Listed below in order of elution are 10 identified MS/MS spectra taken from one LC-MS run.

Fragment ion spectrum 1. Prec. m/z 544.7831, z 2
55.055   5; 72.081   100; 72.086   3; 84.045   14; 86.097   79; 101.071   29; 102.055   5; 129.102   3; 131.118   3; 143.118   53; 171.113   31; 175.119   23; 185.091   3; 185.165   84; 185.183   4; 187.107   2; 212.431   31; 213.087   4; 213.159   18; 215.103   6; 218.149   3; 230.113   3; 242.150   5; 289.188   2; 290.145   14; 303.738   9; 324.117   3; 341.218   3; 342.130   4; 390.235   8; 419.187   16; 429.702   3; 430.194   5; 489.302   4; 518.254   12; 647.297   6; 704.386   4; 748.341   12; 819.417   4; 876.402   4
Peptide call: VIQTEVEDR [0.99]
Modified residues: none
Error: +0.6 ppm
Backbone bonds with an ion: 7 of 8
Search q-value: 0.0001
Labelled peaks: y(1) = 175.119 | y(2) = 290.145 | y(3) = 419.187 | y(4) = 518.254 | y(5) = 647.297 | y(6) = 748.341 | y(7) = 876.402 | b(2) = 213.159 | b(3) = 341.218 | y(7)-H2O 2+ = 429.702 | y(7)-NH3 2+ = 430.194 | a(2) = 185.165 | QT internal = 230.113 | IQ internal = 242.150 | immonium V = 72.081 | immonium E-H2O = 84.045 | immonium L/I = 86.097 | immonium Q = 101.071 | immonium E = 102.055

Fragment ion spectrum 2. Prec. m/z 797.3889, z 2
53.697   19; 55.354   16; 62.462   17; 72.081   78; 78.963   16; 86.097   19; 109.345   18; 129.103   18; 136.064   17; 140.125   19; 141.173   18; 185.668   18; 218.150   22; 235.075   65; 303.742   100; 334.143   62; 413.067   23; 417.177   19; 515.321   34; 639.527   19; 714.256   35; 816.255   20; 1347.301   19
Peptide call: M[Oxidation]SVTLETDADSPIAK [0.90]
Modified residues: oxidation on M1
Error: +1.8 ppm
Backbone bonds with an ion: 4 of 14
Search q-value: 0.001
Labelled peaks: y(2) = 218.150 | y(5) = 515.321 | b(2) = 235.075 | b(3) = 334.143 | y(1)-H2O = 129.103 | b(4)-H2O = 417.177 | immonium V = 72.081 | immonium L/I = 86.097

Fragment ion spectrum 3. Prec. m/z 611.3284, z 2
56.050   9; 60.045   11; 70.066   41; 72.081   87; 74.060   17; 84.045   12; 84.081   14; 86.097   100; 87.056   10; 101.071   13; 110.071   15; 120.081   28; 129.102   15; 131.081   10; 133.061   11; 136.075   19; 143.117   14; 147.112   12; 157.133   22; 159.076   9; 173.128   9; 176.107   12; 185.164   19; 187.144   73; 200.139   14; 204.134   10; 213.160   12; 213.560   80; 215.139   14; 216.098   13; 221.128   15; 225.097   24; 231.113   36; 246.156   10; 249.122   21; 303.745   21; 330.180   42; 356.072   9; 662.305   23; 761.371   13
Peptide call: FTVIVGENGTGK [0.90]
Modified residues: none
Error: +1.8 ppm
Backbone bonds with an ion: 5 of 11
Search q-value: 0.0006
Labelled peaks: y(1) = 147.112 | y(2) = 204.134 | y(7) = 662.305 | y(8) = 761.371 | b(2) = 249.122 | y(1)-H2O = 129.102 | b(2)-H2O = 231.113 | b(3)-H2O = 330.180 | a(2) = 221.128 | GT-CO internal = 131.081 | GT internal = 159.076 | VI-CO internal = 185.164 | VI internal = 213.160 | GTG internal = 216.098 | immonium V = 72.081 | immonium T = 74.060 | immonium E-H2O = 84.045 | immonium K-NH3 = 84.081 | immonium L/I = 86.097 | immonium N = 87.056 | immonium F = 120.081

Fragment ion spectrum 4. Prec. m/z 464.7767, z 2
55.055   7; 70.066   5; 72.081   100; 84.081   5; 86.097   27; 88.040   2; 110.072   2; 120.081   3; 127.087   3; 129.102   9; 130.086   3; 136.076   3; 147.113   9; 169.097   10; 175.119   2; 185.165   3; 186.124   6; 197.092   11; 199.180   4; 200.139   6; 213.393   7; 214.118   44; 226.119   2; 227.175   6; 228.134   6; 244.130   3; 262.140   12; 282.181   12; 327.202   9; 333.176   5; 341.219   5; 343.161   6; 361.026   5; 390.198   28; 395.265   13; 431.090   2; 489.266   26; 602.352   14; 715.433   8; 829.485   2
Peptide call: VNLLVGADK [0.99]
Modified residues: none
Error: -0.1 ppm
Backbone bonds with an ion: 7 of 8
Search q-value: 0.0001
Labelled peaks: y(1) = 147.113 | y(2) = 262.140 | y(3) = 333.176 | y(4) = 390.198 | y(5) = 489.266 | y(6) = 602.352 | y(7) = 715.433 | b(2) = 214.118 | b(3) = 327.202 | y(1)-H2O = 129.102 | y(1)-NH3 = 130.086 | y(2)-H2O = 244.130 | b(2)-NH3 = 197.092 | a(2) = 186.124 | LL-CO internal = 199.180 | NL-CO internal = 200.139 | LL internal = 227.175 | NL internal = 228.134 | NLL internal = 341.219 | VGAD internal = 343.161 | immonium V = 72.081 | immonium K-NH3 = 84.081 | immonium L/I = 86.097 | immonium D = 88.040

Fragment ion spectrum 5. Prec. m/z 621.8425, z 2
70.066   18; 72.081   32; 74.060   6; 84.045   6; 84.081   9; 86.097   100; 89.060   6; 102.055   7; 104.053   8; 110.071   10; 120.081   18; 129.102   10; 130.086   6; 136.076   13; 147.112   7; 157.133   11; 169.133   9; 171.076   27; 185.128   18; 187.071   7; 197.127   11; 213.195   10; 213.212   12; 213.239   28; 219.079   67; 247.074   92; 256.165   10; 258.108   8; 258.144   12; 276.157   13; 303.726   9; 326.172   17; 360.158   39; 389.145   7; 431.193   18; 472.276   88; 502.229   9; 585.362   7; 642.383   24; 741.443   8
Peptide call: DMLAAVGLPVEK [0.99]
Modified residues: none
Error: +1.2 ppm
Backbone bonds with an ion: 9 of 11
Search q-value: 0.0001
Labelled peaks: y(1) = 147.112 | y(2) = 276.157 | y(4) = 472.276 | y(5) = 585.362 | y(6) = 642.383 | y(7) = 741.443 | b(2) = 247.074 | b(3) = 360.158 | b(4) = 431.193 | b(5) = 502.229 | y(1)-H2O = 129.102 | y(1)-NH3 = 130.086 | y(2)-H2O = 258.144 | a(2) = 219.079 | LA-CO internal = 157.133 | PV-CO internal = 169.133 | LA internal = 185.128 | PV internal = 197.127 | LAA internal = 256.165 | PVE internal = 326.172 | immonium P = 70.066 | immonium V = 72.081 | immonium E-H2O = 84.045 | immonium K-NH3 = 84.081 | immonium L/I = 86.097 | immonium E = 102.055 | immonium M = 104.053

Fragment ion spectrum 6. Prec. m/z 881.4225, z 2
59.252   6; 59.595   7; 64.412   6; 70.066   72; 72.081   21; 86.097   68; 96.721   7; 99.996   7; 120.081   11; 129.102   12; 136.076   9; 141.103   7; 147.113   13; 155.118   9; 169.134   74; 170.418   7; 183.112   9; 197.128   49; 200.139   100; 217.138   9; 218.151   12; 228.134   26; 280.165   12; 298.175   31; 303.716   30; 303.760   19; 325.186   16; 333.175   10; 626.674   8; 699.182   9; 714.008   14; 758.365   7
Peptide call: NLPVTWEEMSLEDAK [0.90]
Modified residues: none
Error: +0.8 ppm
Backbone bonds with an ion: 5 of 14
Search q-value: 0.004
Labelled peaks: y(1) = 147.113 | y(2) = 218.151 | y(3) = 333.175 | b(2) = 228.134 | b(3) = 325.186 | y(1)-H2O = 129.102 | a(2) = 200.139 | PV-CO internal = 169.134 | PV internal = 197.128 | PVT-H2O internal = 280.165 | PVT internal = 298.175 | immonium P = 70.066 | immonium V = 72.081 | immonium L/I = 86.097

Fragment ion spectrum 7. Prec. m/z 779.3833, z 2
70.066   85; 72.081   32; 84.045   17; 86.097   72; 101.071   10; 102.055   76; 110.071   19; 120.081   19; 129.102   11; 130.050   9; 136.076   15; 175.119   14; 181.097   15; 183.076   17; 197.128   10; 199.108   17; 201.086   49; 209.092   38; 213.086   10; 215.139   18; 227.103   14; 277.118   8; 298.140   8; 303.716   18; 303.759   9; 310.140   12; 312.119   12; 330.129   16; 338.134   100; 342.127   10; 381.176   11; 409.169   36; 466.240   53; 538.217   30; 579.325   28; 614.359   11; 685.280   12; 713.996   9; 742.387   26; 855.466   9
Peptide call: EPEAEFLYIGSFR [0.99]
Modified residues: none
Error: +0.6 ppm
Backbone bonds with an ion: 6 of 12
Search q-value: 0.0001
Labelled peaks: y(1) = 175.119 | y(4) = 466.240 | y(5) = 579.325 | y(6) = 742.387 | y(7) = 855.466 | b(2) = 227.103 | b(2)-H2O = 209.092 | b(3)-H2O = 338.134 | b(4)-H2O = 409.169 | b(5)-H2O = 538.217 | b(6)-H2O = 685.280 | a(1) = 102.055 | a(2) = 199.108 | EA-H2O internal = 183.076 | EA internal = 201.086 | EF internal = 277.118 | PEA internal = 298.140 | EAE-H2O internal = 312.119 | EAE internal = 330.129 | immonium P = 70.066 | immonium E-H2O = 84.045 | immonium L/I = 86.097 | immonium F = 120.081 | immonium Y = 136.076

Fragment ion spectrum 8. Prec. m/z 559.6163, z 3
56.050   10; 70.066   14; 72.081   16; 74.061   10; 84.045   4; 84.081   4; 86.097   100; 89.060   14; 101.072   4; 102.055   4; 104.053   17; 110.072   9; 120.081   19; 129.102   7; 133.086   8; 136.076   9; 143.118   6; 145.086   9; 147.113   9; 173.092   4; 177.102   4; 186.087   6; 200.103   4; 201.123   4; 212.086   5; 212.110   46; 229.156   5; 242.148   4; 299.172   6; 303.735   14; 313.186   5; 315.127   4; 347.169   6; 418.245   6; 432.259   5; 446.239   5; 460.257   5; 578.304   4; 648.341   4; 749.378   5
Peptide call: ANEAAGIMGLTAADLMK [0.90]
Modified residues: none
Error: -0.2 ppm
Backbone bonds with an ion: 6 of 16
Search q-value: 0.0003
Labelled peaks: y(1) = 147.113 | y(1) 2+ = 74.061 | y(6) = 648.341 | y(7) = 749.378 | y(9) 2+ = 460.257 | b(2) = 186.087 | b(3) = 315.127 | y(1)-H2O = 129.102 | AAG internal = 200.103 | AGI internal = 242.148 | AAGI internal = 313.186 | immonium E-H2O = 84.045 | immonium K-NH3 = 84.081 | immonium L/I = 86.097 | immonium E = 102.055 | immonium M = 104.053

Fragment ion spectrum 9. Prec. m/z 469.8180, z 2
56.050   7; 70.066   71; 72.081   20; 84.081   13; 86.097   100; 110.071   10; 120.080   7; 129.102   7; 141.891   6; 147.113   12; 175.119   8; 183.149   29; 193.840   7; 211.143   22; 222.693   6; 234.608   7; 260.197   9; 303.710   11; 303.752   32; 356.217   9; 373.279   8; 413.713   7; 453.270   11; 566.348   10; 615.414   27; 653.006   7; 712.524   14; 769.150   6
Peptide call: LPIIELLK [0.99]
Modified residues: none
Error: +0.3 ppm
Backbone bonds with an ion: 5 of 7
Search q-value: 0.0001
Labelled peaks: y(1) = 147.113 | y(2) = 260.197 | y(3) = 373.279 | y(5) = 615.414 | b(2) = 211.143 | b(5) = 566.348 | y(1)-H2O = 129.102 | a(2) = 183.149 | IIE internal = 356.217 | PIIE internal = 453.270 | immonium P = 70.066 | immonium K-NH3 = 84.081 | immonium L/I = 86.097

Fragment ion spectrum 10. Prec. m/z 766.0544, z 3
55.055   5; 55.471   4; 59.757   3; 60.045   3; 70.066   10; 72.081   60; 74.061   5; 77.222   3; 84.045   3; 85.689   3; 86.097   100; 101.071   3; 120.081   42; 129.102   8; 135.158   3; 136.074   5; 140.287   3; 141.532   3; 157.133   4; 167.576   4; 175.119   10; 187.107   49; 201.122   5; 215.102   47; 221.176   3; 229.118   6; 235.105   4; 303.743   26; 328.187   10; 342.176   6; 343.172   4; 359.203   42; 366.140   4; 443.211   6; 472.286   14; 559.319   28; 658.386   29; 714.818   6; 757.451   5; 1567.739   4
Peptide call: DVIDSFDLGNAGTSFVVSIPSR [0.90]
Modified residues: none
Error: +1.3 ppm
Backbone bonds with an ion: 9 of 21
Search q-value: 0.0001
Labelled peaks: y(1) = 175.119 | y(3) = 359.203 | y(4) = 472.286 | y(5) = 559.319 | y(6) = 658.386 | y(7) = 757.451 | b(2) = 215.102 | b(3) = 328.187 | b(4) = 443.211 | y(3)-NH3 = 342.176 | a(2) = 187.107 | SI internal = 201.122 | ID internal = 229.118 | SF internal = 235.105 | immonium S = 60.045 | immonium P = 70.066 | immonium V = 72.081 | immonium T = 74.061 | immonium L/I = 86.097 | immonium F = 120.081

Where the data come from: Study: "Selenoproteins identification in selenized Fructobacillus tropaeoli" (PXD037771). Origin (species): Fructobacillus tropaeoli. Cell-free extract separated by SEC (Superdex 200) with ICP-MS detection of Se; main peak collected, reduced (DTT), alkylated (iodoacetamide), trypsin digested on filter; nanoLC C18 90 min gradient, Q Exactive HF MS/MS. Recorded for this sample: strain: CRL 2034; material: cell-free extract; medium: MRSf; time: 24 h growth; extract: size-exclusion chromatography selenium peak fraction, trypsin digest. Protease: trypsin. Fragmentation by HCD; spectra measured on Q Exactive HF.